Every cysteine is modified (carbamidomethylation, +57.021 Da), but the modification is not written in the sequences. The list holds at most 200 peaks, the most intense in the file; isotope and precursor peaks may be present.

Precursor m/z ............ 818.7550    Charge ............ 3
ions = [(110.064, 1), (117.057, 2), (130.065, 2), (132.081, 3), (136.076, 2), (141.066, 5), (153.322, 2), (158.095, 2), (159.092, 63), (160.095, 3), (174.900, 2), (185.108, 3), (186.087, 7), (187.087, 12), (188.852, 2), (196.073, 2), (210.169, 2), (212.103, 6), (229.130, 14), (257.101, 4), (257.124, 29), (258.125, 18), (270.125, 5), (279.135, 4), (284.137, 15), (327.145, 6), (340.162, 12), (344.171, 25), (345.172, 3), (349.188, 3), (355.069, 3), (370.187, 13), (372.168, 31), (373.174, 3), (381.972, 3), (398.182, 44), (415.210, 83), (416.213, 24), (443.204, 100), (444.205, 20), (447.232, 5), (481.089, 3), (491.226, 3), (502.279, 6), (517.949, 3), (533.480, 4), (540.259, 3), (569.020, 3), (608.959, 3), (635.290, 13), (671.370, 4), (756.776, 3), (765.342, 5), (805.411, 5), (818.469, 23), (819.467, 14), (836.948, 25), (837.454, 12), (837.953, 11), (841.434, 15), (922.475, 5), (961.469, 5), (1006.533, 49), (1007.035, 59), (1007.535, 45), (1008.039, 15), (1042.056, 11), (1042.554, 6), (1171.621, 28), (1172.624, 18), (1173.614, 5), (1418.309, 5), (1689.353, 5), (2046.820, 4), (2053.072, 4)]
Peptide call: GGAWAPAGNPGPLHPLGVAVGMAGSGR (confidence 0.90)
Modifications: none
Molecular formula: C108H168N34O30S
Theoretical neutral mass: 2453.2386 Da
Mass error: +1.8 ppm
Order taken from the database: G1-A3, G8-N9, P10-H14, P15-V18, A19-V20, G21-M22, A23-R27
Annotation:
y5 447.23
y7 635.29
y9 805.41
y13 1171.62
y18 2+ 836.95
y20 2+ 922.48
y22 2+ 1006.53
y23 2+ 1042.06
b3 186.09
b4 372.17
b5 443.20
b6 540.26
b9-NH3 765.34
a3 158.10
a4 344.17
a5 415.21
internal NP 212.10
internal AW 258.13
internal PAGN 340.16
internal PGPLH 502.28
immonium W 159.09
immonium W iso1 160.10
a4 iso1 345.17
b4 iso1 373.17
a5 iso1 416.21
b5 iso1 444.21
y18 2+ iso1 837.45
y18 2+ iso2 837.95
y22 2+ iso1 1007.04
y22 2+ iso2 1007.54
y22 2+ iso3 1008.04
y23 2+ iso1 1042.55
y13 iso1 1172.62

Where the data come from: Sample: Homo sapiens. The method of fragmentation was HCD.